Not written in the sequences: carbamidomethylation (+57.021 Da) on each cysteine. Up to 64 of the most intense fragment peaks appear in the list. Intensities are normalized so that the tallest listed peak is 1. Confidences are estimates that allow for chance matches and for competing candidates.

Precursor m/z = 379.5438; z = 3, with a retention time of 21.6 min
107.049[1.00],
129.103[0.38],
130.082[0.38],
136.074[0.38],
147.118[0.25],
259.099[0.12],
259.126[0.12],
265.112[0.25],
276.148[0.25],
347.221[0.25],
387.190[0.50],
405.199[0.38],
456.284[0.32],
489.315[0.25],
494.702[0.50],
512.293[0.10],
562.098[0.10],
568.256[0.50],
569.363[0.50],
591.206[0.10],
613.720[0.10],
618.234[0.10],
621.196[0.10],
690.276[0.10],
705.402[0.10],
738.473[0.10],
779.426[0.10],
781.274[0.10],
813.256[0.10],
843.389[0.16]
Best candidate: KVLDIYEEK, probability 90%
Elemental formula: C52H85N11O17
Explained intensity: 40%
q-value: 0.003
From protein: glutathione transferase (LOC101496329, A0A1S2Y5Z0)
Protein positions: 141-149
Protein's organism: Cicer arietinum
Observed mass: 1135.610 Da
Residues the ladder does not order: K1-D4, E7-K9
Peak annotations:
ion	m/z
y3-H2O	387.190
y4	568.256
b5	569.363
y1-H2O	129.103
Y immonium	136.074
y3	405.199
b4	456.284
y2-NH3	259.126

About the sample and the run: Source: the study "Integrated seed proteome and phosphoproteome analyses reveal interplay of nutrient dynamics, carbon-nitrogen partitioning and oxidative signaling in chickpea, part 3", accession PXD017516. The sample derives from Cicer arietinum. Sample conditions: material: seed; extract: TiO2 phosphopeptide enrichment. The peptides result from digestion with trypsin. Data acquired on TripleTOF 6600.